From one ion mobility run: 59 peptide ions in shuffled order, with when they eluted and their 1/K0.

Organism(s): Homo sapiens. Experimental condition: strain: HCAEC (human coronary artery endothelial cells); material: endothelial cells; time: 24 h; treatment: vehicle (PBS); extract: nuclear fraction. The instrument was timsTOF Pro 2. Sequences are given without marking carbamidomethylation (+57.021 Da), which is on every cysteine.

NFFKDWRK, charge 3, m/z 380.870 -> 1/K0 0.685, RT 16.0 min
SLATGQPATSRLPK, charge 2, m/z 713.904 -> 1/K0 1.010, RT 13.5 min
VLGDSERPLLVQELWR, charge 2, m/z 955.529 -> 1/K0 1.160, RT 43.3 min
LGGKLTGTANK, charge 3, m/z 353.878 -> 1/K0 0.729, RT 8.0 min
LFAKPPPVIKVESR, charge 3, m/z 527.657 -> 1/K0 0.878, RT 22.8 min
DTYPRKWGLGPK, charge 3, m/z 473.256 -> 1/K0 0.708, RT 15.9 min
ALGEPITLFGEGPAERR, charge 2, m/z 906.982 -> 1/K0 1.128, RT 35.5 min
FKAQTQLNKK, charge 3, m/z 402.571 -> 1/K0 0.730, RT 7.6 min
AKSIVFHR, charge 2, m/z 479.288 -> 1/K0 0.842, RT 8.2 min
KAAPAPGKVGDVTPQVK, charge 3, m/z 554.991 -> 1/K0 0.893, RT 11.9 min
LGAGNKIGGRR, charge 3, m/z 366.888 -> 1/K0 0.708, RT 7.2 min
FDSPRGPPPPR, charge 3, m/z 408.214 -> 1/K0 0.725, RT 11.3 min
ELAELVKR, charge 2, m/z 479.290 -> 1/K0 0.830, RT 14.3 min
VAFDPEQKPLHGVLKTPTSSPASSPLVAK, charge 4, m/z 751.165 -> 1/K0 1.050, RT 30.1 min
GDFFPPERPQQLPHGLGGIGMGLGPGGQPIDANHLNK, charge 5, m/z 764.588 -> 1/K0 1.043, RT 41.3 min
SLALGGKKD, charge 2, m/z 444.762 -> 1/K0 0.842, RT 8.3 min
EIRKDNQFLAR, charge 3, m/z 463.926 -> 1/K0 0.806, RT 10.5 min
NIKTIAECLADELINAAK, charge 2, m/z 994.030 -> 1/K0 1.198, RT 51.4 min
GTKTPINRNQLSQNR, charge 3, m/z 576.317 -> 1/K0 0.837, RT 8.4 min
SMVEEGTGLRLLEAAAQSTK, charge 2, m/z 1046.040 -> 1/K0 1.316, RT 40.4 min
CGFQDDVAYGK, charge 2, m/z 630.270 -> 1/K0 0.937, RT 18.2 min
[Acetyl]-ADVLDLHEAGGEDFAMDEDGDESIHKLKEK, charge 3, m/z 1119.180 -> 1/K0 1.138, RT 36.1 min
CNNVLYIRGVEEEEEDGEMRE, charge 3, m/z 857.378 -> 1/K0 0.940, RT 29.7 min
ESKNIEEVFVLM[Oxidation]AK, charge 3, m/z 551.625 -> 1/K0 0.821, RT 19.6 min
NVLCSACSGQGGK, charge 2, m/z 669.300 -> 1/K0 0.946, RT 10.1 min
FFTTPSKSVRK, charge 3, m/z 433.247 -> 1/K0 0.750, RT 9.7 min
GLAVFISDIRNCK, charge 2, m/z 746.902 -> 1/K0 1.038, RT 33.2 min
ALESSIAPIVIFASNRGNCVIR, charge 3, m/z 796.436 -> 1/K0 1.047, RT 45.5 min
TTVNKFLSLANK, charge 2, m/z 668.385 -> 1/K0 0.985, RT 24.0 min
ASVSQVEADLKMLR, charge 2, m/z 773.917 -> 1/K0 1.081, RT 33.8 min
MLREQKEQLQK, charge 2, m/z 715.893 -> 1/K0 1.015, RT 7.9 min
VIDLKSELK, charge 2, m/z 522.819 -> 1/K0 0.885, RT 19.7 min
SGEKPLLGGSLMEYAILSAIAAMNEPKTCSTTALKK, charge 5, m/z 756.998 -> 1/K0 1.019, RT 51.9 min
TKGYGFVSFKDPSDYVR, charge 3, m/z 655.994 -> 1/K0 0.905, RT 29.6 min
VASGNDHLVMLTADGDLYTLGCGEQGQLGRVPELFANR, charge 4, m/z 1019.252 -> 1/K0 1.125, RT 47.9 min
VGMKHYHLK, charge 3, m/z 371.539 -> 1/K0 0.710, RT 7.6 min
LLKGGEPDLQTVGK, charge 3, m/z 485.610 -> 1/K0 0.753, RT 18.3 min
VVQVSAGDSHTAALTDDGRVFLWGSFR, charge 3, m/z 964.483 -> 1/K0 1.117, RT 42.1 min
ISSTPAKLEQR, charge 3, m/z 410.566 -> 1/K0 0.753, RT 9.4 min
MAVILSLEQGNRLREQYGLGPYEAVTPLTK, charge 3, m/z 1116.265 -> 1/K0 1.173, RT 44.9 min
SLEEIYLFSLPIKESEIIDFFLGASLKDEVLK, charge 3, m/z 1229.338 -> 1/K0 1.351, RT 54.5 min
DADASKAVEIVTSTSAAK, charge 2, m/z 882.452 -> 1/K0 1.111, RT 25.8 min
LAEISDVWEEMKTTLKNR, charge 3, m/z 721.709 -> 1/K0 0.982, RT 42.3 min
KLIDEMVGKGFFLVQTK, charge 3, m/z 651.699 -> 1/K0 0.845, RT 41.7 min
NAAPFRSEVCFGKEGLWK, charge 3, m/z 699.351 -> 1/K0 0.951, RT 30.3 min
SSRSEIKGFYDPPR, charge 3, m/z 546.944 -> 1/K0 0.859, RT 14.0 min
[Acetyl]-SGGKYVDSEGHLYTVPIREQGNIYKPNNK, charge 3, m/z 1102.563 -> 1/K0 1.067, RT 25.4 min
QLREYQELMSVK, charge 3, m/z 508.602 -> 1/K0 0.805, RT 24.1 min
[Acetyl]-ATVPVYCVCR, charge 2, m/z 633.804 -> 1/K0 0.952, RT 32.1 min
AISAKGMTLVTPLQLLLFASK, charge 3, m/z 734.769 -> 1/K0 1.010, RT 52.8 min
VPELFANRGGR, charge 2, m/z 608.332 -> 1/K0 0.930, RT 16.9 min
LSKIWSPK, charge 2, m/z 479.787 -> 1/K0 0.847, RT 17.8 min
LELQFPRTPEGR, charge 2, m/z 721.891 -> 1/K0 1.004, RT 27.6 min
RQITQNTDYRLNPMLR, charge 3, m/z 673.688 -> 1/K0 0.929, RT 21.0 min
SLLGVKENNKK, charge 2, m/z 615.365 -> 1/K0 0.966, RT 8.1 min
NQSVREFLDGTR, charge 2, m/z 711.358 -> 1/K0 1.006, RT 18.8 min
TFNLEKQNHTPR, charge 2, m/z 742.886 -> 1/K0 1.036, RT 9.4 min
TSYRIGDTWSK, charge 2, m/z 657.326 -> 1/K0 0.951, RT 16.2 min
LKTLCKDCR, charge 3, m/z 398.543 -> 1/K0 0.731, RT 7.3 min